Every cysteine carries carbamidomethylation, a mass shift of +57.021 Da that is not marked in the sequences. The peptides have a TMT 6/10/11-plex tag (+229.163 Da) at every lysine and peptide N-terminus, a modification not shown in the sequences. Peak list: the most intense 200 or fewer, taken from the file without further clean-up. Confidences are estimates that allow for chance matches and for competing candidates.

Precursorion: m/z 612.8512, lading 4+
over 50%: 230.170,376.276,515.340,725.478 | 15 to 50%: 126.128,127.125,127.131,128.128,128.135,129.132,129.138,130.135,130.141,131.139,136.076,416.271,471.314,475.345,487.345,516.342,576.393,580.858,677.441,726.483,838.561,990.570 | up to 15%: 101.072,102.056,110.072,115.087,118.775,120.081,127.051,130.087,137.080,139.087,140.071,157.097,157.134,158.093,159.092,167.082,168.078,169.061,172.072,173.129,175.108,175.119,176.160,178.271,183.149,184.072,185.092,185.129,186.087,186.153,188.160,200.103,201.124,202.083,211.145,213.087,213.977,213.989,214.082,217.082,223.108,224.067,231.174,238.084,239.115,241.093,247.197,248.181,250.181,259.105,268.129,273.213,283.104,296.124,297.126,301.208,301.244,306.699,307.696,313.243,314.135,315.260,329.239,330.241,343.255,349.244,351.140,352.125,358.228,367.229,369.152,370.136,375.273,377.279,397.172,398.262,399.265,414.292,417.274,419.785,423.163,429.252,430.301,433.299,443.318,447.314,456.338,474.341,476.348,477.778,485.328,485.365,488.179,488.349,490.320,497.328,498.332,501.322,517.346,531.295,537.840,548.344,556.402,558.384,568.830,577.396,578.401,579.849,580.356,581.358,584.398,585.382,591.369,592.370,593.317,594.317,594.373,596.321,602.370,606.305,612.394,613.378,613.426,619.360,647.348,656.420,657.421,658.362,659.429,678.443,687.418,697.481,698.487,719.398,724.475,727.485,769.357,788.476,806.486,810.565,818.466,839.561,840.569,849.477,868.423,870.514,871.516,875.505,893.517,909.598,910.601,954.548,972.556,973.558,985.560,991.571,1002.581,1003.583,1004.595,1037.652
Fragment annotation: 101.072 (imm Q); 102.056 (imm E); 126.128 (reporter ion); 127.125 (reporter ion); 127.131 (reporter ion); 128.128 (reporter ion); 128.135 (reporter ion); 129.132 (reporter ion); 129.138 (reporter ion); 130.135 (reporter ion); 130.141 (reporter ion); 131.139 (reporter ion); 136.076 (imm Y); 137.080 (imm Y isotope); 157.097 (internal-PS-CO); 157.134 (internal-IA-CO); 158.093 (internal-QG-CO); 167.082 (internal-PS-H2O); 172.072 (internal-GN); 173.129 (internal-TV-CO); 183.149 (internal-PL-CO); 184.072 (internal-NS-H2O); 185.092 (internal-PS); 185.129 (internal-IA); 186.087 (internal-QG); 200.103 (internal-AQ); 201.124 (internal-TV); 202.083 (internal-NS); 211.145 (internal-PL); 217.082 (internal-SE); 230.170 (intact tag); 231.174 (intact tag isotope); 241.093 (internal-GNS-H2O); 259.105 (internal-GNS); 296.124 (internal-PSE-H2O); 297.126 (internal-PSE-H2O isotope); 301.244 (a1); 314.135 (internal-PSE); 329.239 (b1); 330.241 (b1 isotope); 376.276 (y1); 377.279 (y1 isotope); 398.262 (b2-H2O); 399.265 (b2-H2O isotope); 416.271 (b2); 417.274 (b2 isotope); 475.345 (y2); 476.348 (y2 isotope); 487.345 (a3); 488.349 (a3 isotope); 497.328 (b3-H2O); 498.332 (b3-H2O isotope); 515.340 (b3); 516.342 (b3 isotope); 517.346 (b3 2nd isotope); 558.384 (y3-H2O); 576.393 (y3); 577.396 (y3 isotope); 578.401 (y3 2nd isotope); 659.429 (y4-H2O); 677.441 (y4); 678.443 (y4 isotope); 697.481 (a5); 698.487 (a5 isotope); 725.478 (b5); 726.483 (b5 isotope); 727.485 (b5 2nd isotope); 788.476 (y5-H2O); 806.486 (y5); 810.565 (a6); 838.561 (b6); 839.561 (b6 isotope); 840.569 (b6 2nd isotope); 875.505 (y6-H2O); 893.517 (y6); 909.598 (b7); 910.601 (b7 isotope); 972.556 (y7-H2O); 973.558 (y7-H2O isotope); 990.570 (y7); 991.571 (y7 isotope); 1037.652 (b8)
ID: VSVPLIAQGNSYPSETTVK - 0.99
Chemical formula: C104[13C]8H184N24[15N]2O34; Calculated mass: 2447.3677 Da; Mass error: +3.2 ppm; Matched intensity: 75%; Backbone bonds with an ion: 14 of 18; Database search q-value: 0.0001; Organism: Mus musculus

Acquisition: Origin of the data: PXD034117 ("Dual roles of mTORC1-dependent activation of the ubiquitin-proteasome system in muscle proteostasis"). Organism: Mus musculus. Recorded for this sample: material: skeletal muscle. Digestion of the proteins employed trypsin. Acquired on Q Exactive HF.